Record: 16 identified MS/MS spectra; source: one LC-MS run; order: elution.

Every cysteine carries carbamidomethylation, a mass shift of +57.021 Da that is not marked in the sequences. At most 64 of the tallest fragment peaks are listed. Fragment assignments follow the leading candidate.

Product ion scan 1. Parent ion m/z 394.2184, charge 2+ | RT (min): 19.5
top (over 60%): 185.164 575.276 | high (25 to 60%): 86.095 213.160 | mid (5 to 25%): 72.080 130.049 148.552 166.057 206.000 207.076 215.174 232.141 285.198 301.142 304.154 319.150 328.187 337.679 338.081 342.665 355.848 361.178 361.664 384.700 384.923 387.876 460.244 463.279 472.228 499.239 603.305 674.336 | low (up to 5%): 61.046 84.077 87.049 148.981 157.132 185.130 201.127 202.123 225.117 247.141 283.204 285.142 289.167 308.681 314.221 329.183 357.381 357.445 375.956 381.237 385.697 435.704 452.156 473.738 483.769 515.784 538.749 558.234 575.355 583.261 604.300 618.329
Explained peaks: 232.141 (y2+), 361.178 (y3+), 460.244 (y4+), 575.276 (y5+), 674.336 (y6+), 337.679 (y6++), 213.160 (b2+), 328.187 (b3+), 185.164 (a2+), 72.080 (imm(V)), 86.095 (imm(L/I))
Top hit: LVDVEGR, 0.98
Formula: C33H58N10O12; Calculated monoisotopic mass: 786.4236 Da; Protein match: acetylornithine transaminase (L484_016256, W9R2Z0)

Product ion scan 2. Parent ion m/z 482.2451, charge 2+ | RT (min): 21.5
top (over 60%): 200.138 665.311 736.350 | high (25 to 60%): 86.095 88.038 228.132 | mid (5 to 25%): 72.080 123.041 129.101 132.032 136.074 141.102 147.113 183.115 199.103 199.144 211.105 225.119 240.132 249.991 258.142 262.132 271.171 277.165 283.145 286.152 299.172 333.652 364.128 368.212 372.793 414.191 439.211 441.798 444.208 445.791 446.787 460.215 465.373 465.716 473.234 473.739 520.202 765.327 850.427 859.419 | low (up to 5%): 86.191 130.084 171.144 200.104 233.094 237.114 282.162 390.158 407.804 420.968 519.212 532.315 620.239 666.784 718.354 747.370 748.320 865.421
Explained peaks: 147.113 (y1+), 439.211 (y3+), 665.311 (y5+), 736.350 (y6+), 228.132 (b2+), 299.172 (b3+), 129.101 (y1-H2O+), 130.084 (y1-NH3+), 258.142 (y2-H2O+), 718.354 (y6-H2O+), 211.105 (b2-NH3+), 200.138 (a2+), 473.234 (prec-H2O++), 86.095 (imm(L/I)), 136.074 (imm(Y))
Top hit: NLAPEYEK, 0.90
Formula: C43H66N10O15; Calculated monoisotopic mass: 962.4709 Da; Protein match: Protein disulfide-isomerase (L484_013361, W9R743)

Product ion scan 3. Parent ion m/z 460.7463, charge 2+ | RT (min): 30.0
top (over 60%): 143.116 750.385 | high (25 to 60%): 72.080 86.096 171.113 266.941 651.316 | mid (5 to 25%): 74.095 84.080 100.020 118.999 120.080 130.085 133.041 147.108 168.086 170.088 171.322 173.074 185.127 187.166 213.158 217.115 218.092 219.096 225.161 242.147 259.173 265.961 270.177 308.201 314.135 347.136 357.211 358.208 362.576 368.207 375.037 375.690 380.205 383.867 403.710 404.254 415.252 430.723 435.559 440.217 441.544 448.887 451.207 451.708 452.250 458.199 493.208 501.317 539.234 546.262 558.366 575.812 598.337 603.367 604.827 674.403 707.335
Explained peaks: 404.254 (y4+), 651.316 (y6+), 750.385 (y7+), 375.690 (y7++), 171.113 (b2+), 270.177 (b3+), 357.211 (b4+), 130.085 (y1-NH3+), 546.262 (y5-H2O+), 143.116 (a2+), 213.158 (int(LV)), 347.136 (int(VSC)), 72.080 (imm(V)), 84.080 (imm(K-NH3)), 86.096 (imm(L/I))
Top hit: GLVSCVTGK, 0.90
Formula: C38H69N11O13S; Calculated monoisotopic mass: 919.4797 Da; Protein match: NADP-dependent glyceraldehyde-3-phosphate dehydrogenase (L484_014472, W9R5Q7)

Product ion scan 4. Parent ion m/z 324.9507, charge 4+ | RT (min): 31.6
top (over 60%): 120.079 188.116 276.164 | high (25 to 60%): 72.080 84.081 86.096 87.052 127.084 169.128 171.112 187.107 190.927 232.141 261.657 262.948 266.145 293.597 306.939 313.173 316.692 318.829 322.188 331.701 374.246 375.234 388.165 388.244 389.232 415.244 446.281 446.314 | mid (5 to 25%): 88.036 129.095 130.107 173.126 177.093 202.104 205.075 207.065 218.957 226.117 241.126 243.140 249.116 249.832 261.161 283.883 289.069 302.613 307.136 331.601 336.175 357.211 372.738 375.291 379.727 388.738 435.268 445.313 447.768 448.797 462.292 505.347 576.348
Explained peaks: 276.164 (y2+), 375.234 (y3+), 261.657 (y4++), 415.244 (y7++), 243.140 (b2+), 331.701 (b6++), 388.244 (b7++), 226.117 (b2-NH3+), 322.188 (b3-H2O+), 379.727 (b7-NH3++), 72.080 (imm(V)), 84.081 (imm(K-NH3)), 86.096 (imm(L/I)), 120.079 (imm(F))
Top hit: NKPKPPIFVTR, 0.98
Formula: C61H101N17O14; Calculated monoisotopic mass: 1295.7714 Da

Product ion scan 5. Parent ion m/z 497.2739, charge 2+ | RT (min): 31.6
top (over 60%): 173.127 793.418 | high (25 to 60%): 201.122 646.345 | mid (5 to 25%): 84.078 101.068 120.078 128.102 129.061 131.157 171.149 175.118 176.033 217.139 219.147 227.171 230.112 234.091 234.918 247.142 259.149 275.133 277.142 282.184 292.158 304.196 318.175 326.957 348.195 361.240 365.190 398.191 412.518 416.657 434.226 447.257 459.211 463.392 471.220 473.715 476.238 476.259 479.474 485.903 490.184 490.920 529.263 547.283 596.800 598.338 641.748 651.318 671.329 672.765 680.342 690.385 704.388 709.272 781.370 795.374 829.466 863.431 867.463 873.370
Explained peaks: 175.118 (y1+), 476.238 (y4+), 547.283 (y5+), 646.345 (y6+), 793.418 (y7+), 201.122 (b2+), 348.195 (b3+), 447.257 (b4+), 690.385 (b7+), 459.211 (y4-NH3+), 230.112 (y4-NH3++), 529.263 (y5-H2O+), 173.127 (a2+), 219.147 (int(VF-CO)), 247.142 (int(VF)), 120.078 (imm(F))
Top hit: TVFVAATER, 0.99
Formula: C44H72N12O14; Calculated monoisotopic mass: 992.5291 Da; Protein match: Proteasome subunit beta (L484_022430, W9QSD8)

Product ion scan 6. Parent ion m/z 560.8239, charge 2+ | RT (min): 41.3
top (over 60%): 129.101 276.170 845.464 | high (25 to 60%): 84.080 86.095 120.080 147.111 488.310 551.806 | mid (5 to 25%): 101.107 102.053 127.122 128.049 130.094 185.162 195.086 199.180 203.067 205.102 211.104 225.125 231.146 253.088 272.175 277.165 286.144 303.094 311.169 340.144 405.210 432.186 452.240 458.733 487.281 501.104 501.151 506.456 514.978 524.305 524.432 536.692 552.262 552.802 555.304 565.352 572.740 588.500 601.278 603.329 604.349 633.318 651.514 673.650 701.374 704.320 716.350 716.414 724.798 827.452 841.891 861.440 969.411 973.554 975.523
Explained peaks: 147.111 (y1+), 488.310 (y4+), 603.329 (y5+), 716.414 (y6+), 845.464 (y7+), 973.554 (y8+), 487.281 (y8++), 276.170 (b2+), 405.210 (b3+), 633.318 (b5+), 861.440 (b7+), 129.101 (y1-H2O+), 827.452 (y7-H2O+), 551.806 (prec-H2O++), 84.080 (imm(K-NH3)), 86.095 (imm(L/I)), 101.107 (imm(K)), 102.053 (imm(E)), 120.080 (imm(F))
Top hit: FKEIDEVIK, 0.90
Formula: C52H85N11O16; Calculated monoisotopic mass: 1119.6176 Da

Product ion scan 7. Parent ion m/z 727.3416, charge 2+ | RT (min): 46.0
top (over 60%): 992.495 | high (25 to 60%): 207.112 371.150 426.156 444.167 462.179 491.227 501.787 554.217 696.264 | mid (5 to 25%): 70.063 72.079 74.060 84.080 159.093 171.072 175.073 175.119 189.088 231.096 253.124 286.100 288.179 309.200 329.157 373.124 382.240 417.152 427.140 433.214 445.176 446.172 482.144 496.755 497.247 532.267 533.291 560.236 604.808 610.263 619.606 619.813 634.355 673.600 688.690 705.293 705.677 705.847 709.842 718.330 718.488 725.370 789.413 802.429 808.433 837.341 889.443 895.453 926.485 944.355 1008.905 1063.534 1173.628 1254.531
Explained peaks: 175.119 (y1+), 895.453 (y8+), 992.495 (y9+), 496.755 (y9++), 1063.534 (y10+), 532.267 (y10++), 462.179 (b5+), 433.214 (y4-NH3+), 286.100 (b3-H2O+), 444.167 (b5-H2O+), 74.060 (a1+), 189.088 (a2+), 718.330 (prec-H2O++), 70.063 (imm(P)), 72.079 (imm(V))
Top hit: TDSSAPSVVCGAFR, 0.90
Formula: C60H96N18O22S; Calculated monoisotopic mass: 1452.6667 Da; Protein match: Ribonuclease 3 (L484_002122, W9S4W8)

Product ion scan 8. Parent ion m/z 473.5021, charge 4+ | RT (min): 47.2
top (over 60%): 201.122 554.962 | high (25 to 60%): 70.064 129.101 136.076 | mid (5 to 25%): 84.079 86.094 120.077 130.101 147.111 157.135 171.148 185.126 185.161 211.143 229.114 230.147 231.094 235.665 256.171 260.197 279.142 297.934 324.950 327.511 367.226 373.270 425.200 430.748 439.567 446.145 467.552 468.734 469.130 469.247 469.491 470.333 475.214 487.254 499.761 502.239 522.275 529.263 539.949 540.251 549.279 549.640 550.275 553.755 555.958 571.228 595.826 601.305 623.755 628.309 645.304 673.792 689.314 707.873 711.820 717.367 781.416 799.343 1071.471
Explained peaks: 147.111 (y1+), 260.197 (y2+), 470.333 (y4+), 430.748 (y7++), 717.367 (y12++), 781.416 (y13++), 554.962 (y14+++), 129.101 (y1-H2O+), 799.343 (b7-NH3+), 645.304 (b11-H2O++), 201.122 (a2+), 469.247 (prec-NH3++++), 70.064 (imm(P)), 86.094 (imm(L/I))
Top hit: DLTKDENSKFENPILK, 0.90
Formula: C83H135N21O29; Calculated monoisotopic mass: 1889.9735 Da; Protein match: Leucine aminopeptidase 3 (L484_002874, W9RX96)

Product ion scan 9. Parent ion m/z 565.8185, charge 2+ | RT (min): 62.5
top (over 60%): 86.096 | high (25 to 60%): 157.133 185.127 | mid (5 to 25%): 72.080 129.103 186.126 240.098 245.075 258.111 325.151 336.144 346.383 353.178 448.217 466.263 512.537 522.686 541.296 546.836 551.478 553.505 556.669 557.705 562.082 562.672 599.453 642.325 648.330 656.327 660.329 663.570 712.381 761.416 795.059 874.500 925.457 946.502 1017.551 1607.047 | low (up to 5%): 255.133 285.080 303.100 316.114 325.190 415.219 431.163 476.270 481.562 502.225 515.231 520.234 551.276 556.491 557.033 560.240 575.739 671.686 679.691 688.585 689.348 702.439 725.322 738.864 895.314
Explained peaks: 476.270 (y4+), 702.439 (y6+), 946.502 (y8+), 1017.551 (y9+), 185.127 (b2+), 129.103 (y1-H2O+), 157.133 (a2+), 316.114 (int(ADE)), 86.096 (imm(L/I))
Top hit: IADELLDLTK, 0.90
Formula: C50H87N11O18; Calculated monoisotopic mass: 1129.6231 Da; Protein match: 50S ribosomal protein (L484_000205, W9SMR4)
Probable co-eluting peptide: EQILSIWDK [z=2] - 448.217 (y3+), 648.330 (y5+), 761.416 (y6+), 874.500 (y7+)

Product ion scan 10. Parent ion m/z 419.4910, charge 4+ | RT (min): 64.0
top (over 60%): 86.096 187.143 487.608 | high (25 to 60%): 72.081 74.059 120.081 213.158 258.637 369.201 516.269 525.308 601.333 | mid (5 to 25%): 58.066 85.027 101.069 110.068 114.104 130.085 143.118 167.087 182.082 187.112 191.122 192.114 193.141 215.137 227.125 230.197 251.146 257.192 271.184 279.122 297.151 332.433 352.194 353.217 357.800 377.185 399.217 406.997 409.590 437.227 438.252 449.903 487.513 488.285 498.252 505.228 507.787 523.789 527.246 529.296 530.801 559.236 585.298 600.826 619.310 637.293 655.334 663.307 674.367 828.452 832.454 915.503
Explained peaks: 369.201 (y3+), 516.269 (y4+), 258.637 (y4++), 507.787 (y9++), 600.826 (y11++), 674.367 (y12++), 449.903 (y12+++), 487.608 (y13+++), 525.308 (y14+++), 215.137 (b2+), 530.801 (b10++), 399.217 (y7-H2O++), 187.143 (a2+), 72.081 (imm(V)), 74.059 (imm(T)), 86.096 (imm(L/I)), 120.081 (imm(F))
Top hit: TLLFGEKAVTVFGHR, 0.99
Formula: C78H123N21O20; Calculated monoisotopic mass: 1673.9253 Da; Protein match: Glyceraldehyde-3-phosphate dehydrogenase (L484_006727, W9RTC6)

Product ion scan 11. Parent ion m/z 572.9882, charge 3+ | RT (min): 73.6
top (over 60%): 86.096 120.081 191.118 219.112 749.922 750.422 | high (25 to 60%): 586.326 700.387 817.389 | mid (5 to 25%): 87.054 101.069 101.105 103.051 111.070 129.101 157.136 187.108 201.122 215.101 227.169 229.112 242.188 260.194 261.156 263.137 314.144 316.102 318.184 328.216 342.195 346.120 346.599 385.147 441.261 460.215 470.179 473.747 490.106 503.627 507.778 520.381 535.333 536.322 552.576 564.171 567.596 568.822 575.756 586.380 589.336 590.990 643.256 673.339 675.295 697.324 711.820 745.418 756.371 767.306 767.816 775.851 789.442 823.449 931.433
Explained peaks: 260.194 (y2+), 817.389 (y7+), 586.326 (y10++), 700.387 (y12++), 749.922 (y13++), 823.449 (y14++), 219.112 (b2+), 318.184 (b3+), 129.101 (y1-H2O+), 242.188 (y2-H2O+), 191.118 (a2+), 187.108 (int(VD-CO)), 215.101 (int(VD)), 86.096 (imm(L/I)), 120.081 (imm(F)), 750.422 (y13++ 13C)
Top hit: AFVDLILKPSEEDIK, 0.90
Formula: C79H129N17O25; Calculated monoisotopic mass: 1715.9346 Da; Protein match: glucose-6-phosphate 1-epimerase (L484_016733, W9QVI3)

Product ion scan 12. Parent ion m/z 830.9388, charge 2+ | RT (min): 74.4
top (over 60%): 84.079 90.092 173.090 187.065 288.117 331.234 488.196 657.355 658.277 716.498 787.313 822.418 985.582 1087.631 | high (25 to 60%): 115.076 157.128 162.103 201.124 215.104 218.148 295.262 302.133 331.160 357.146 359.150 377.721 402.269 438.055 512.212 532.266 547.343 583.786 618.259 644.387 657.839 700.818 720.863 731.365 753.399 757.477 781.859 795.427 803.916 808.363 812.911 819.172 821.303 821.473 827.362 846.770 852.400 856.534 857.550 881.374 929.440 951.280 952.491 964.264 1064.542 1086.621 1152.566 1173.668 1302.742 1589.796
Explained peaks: 331.234 (y3+), 402.269 (y4+), 644.387 (y6+), 757.477 (y7+), 856.534 (y8+), 985.582 (y9+), 1086.621 (y10+), 1173.668 (y11+), 1589.796 (y15+), 795.427 (y15++), 173.090 (b2+), 288.117 (b3+), 359.150 (b4+), 488.196 (b5+), 658.277 (b7-H2O+), 787.313 (b8-H2O+), 331.160 (a4+), 822.418 (prec-NH3++)
Top hit: ATDAESTEVILEAALK, 0.98
Formula: C71H121N17O28; Calculated monoisotopic mass: 1659.8567 Da; Protein match: Pyruvate kinase (L484_023055, W9RLI9)

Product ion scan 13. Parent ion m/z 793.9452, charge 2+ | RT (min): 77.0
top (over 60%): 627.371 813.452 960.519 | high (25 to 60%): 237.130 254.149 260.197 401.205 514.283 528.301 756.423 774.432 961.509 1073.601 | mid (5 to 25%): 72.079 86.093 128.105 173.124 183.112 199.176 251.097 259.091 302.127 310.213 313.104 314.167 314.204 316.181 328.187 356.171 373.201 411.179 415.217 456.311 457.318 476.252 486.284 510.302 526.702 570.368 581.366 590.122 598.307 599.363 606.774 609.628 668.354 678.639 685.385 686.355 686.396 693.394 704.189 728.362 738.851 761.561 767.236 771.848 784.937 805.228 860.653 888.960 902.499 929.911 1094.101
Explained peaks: 260.197 (y2+), 456.311 (y4+), 570.368 (y5+), 685.385 (y6+), 756.423 (y7+), 813.452 (y8+), 960.519 (y9+), 1073.601 (y10+), 401.205 (b4+), 514.283 (b5+), 627.371 (b6+), 774.432 (b7+), 902.499 (b9+), 668.354 (y6-NH3+), 528.301 (y10-H2O++), 183.112 (b2-H2O+), 254.149 (b3-H2O+), 784.937 (prec-H2O++), 310.213 (int(PVI)), 415.217 (int(TAEL)), 72.079 (imm(V))
Top hit: VTAELLFGADNPVIK, 0.99
Formula: C73H119N17O22; Calculated monoisotopic mass: 1585.8716 Da; Protein match: Aspartate aminotransferase (L484_014455, W9QJN2)

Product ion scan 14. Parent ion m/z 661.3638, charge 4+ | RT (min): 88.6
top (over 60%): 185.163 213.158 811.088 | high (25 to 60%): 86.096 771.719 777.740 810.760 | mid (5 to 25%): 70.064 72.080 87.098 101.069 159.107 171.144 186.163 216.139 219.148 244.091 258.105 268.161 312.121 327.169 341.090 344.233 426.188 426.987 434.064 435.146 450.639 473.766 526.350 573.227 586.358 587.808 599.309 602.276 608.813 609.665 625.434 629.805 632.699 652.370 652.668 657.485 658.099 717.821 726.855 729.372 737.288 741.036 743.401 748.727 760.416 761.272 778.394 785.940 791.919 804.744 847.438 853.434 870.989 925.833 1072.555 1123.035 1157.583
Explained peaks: 847.438 (y7+), 473.766 (y8++), 587.808 (y10++), 791.919 (y14++), 632.699 (y17+++), 748.727 (y20+++), 777.740 (y21+++), 810.760 (y22+++), 213.158 (b2+), 599.309 (b11++), 586.358 (y5-H2O+), 1157.583 (y10-NH3+), 729.372 (b7-H2O+), 185.163 (a2+), 244.091 (int(NE)), 72.080 (imm(V)), 86.096 (imm(L/I)), 811.088 (y22+++ 13C)
Top hit: LVVSTSCSLLHTAVDLVNETKLDK, 0.90
Formula: C114H196N30O39S; Calculated monoisotopic mass: 2641.3997 Da

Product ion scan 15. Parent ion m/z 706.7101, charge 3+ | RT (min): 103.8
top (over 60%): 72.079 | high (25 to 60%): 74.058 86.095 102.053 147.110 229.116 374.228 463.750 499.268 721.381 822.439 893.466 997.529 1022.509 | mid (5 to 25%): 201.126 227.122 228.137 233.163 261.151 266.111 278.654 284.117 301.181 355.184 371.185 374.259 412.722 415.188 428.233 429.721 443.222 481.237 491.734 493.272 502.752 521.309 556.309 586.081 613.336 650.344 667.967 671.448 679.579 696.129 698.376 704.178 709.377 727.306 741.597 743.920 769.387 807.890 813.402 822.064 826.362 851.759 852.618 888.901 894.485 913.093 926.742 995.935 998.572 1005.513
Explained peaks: 261.151 (y2+), 521.309 (y4+), 650.344 (y5+), 721.381 (y6+), 822.439 (y7+), 893.466 (y8+), 1022.509 (y9+), 201.126 (b2+), 443.222 (b4+), 556.309 (b5+), 613.336 (b6+), 997.529 (b10+), 502.752 (y9-H2O++), 709.377 (b7-NH3+), 72.079 (imm(V)), 86.095 (imm(L/I)), 102.053 (imm(E))
Top hit: LSNQLGLEAAVEATAEFLNK, 0.99
Formula: C93H152N24O32; Calculated monoisotopic mass: 2117.1004 Da; Protein match: pyruvate decarboxylase (L484_012030, W9QRW2)

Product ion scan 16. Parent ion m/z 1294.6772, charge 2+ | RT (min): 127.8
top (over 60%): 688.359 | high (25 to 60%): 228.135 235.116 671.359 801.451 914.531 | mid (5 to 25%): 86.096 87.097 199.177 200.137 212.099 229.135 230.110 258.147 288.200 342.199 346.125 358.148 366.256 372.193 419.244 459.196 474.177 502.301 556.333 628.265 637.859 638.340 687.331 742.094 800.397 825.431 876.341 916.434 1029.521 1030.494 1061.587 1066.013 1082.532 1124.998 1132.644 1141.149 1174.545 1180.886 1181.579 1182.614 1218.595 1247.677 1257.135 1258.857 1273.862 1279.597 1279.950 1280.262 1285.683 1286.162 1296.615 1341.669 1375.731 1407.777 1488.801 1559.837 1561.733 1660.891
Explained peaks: 288.200 (y2+), 502.301 (y4+), 688.359 (y6+), 801.451 (y7+), 914.531 (y8+), 1061.587 (y9+), 1132.644 (y10+), 1247.677 (y11+), 1375.731 (y12+), 1488.801 (y13+), 1559.837 (y14+), 1660.891 (y15+), 1181.579 (y21++), 342.199 (b3+), 556.333 (b5+), 671.359 (b6+), 800.397 (b7+), 1029.521 (b9+), 1341.669 (b12+), 1082.532 (b10-H2O+), 199.177 (a2+), 1285.683 (prec-H2O++), 1286.162 (prec-NH3++), 346.125 (int(TDE)), 86.096 (imm(L/I))
Top hit: LLDITDEQTALQDAFLLADDVLR, 0.99
Formula: C114H186N28O40; Calculated monoisotopic mass: 2587.3381 Da; Protein match: Cell division protein FtsZ-1-like protein (L484_014029, W9RBJ2)

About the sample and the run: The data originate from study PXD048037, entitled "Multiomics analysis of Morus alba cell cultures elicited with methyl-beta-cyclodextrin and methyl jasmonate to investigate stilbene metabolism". The sample was sourced from Morus alba. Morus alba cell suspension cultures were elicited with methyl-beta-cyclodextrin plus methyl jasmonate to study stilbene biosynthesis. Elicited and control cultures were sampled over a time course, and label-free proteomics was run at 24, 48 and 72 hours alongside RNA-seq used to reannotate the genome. Experimental condition: material: suspension culture cells; extract: total protein, phenol extraction, tryptic digest; time: 24 h. Proteins were cut into peptides with trypsin. Acquisition details: instrument 6550 iFunnel Q-TOF LC/MS, fragmentation CID.